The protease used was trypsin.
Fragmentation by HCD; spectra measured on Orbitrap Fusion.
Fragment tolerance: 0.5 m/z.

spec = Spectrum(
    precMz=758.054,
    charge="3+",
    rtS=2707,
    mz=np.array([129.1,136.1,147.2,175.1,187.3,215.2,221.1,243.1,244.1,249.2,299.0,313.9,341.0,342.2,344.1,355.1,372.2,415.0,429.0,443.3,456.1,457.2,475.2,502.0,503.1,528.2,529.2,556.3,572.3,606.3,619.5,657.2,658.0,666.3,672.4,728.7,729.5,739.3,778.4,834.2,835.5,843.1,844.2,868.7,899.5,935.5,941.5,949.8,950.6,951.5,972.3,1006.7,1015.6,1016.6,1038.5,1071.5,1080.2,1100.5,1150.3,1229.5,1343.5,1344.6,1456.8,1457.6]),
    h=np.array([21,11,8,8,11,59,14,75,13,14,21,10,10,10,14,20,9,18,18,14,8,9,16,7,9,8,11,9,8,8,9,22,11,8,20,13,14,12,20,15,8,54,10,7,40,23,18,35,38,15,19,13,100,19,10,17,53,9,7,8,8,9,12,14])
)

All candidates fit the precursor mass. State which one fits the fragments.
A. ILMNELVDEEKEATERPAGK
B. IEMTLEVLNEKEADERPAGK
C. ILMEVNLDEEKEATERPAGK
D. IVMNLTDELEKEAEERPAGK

Choice B, IEMTLEVLNEKEADERPAGK. The b and y ion matches total 10 for A, 20 for B, 11 for C and 9 for D.

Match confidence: very strong
Annotated peaks: 147.2 y1 | 215.2 a2 | 243.1 b2 | 355.1 y4-NH3 | 372.2 y4 | 457.2 b4-H2O | 475.2 b4 | 528.2 y5 | 606.3 y11-H2O^2+ | 657.2 y6 | 658.0 y6 iso1 | 672.4 y12^2+ | 728.7 y13^2+ | 778.4 y14^2+ | 843.1 y15^2+ | 899.5 y16^2+ | 949.8 y17^2+ | 972.3 y9 | 1015.6 y18^2+ | 1080.2 y19^2+ | 1100.5 y10 | 1229.5 y11 | 1343.5 y12 | 1456.8 y13 | 1457.6 y13 iso1